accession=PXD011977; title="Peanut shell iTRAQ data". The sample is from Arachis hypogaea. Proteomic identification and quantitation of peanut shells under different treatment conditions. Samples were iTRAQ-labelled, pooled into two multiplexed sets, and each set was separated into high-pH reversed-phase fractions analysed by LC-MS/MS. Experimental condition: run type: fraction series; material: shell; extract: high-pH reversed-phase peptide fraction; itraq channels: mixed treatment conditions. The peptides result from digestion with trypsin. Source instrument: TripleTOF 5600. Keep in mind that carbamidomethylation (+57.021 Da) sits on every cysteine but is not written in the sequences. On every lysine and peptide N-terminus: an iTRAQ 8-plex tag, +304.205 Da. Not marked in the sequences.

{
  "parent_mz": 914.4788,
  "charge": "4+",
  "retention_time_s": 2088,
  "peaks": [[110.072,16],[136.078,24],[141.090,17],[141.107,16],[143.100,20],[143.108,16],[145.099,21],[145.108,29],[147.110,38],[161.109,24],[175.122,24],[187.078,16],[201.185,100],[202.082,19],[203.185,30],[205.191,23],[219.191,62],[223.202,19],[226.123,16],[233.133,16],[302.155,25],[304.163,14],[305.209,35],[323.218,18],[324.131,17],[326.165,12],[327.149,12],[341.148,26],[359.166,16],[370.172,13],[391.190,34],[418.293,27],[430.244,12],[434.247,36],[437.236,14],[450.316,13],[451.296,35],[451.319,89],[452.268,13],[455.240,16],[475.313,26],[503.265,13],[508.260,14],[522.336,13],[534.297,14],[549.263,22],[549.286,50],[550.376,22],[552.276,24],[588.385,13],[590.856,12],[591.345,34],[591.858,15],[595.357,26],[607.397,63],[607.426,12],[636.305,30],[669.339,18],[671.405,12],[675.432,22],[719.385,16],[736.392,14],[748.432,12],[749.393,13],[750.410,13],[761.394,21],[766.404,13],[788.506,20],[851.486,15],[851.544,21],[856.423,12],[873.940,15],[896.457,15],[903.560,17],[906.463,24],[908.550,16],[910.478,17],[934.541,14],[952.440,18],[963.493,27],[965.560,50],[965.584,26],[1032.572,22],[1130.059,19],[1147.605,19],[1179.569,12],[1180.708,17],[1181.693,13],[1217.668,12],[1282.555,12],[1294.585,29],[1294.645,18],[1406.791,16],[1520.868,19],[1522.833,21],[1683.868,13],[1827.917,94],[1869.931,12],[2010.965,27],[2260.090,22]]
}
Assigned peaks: 136.078 Y immonium, 304.163 internal FGV, 305.209 cleaved tag, 359.166 internal GGPF, 434.247 b1, 451.319 y1, 549.286 b2, 550.376 y2, 591.345 b5^2, 607.397 y3, 636.305 b3, 749.393 b4, 851.544 y5, 908.550 y6, 965.584 y7, 1130.059 b15-H2O^2, 1181.693 b5, 1406.791 b7, 2260.090 b15-NH3
Rank 1: EN(+0.98)SLKPQDYEGGTFTVSNLGGPFGVK - 90%
Modified residues: deamidation on N2
Monoisotopic mass: 3653.9345 Da
Precursor mass error: -13.2 ppm
Bond coverage: 12 of 25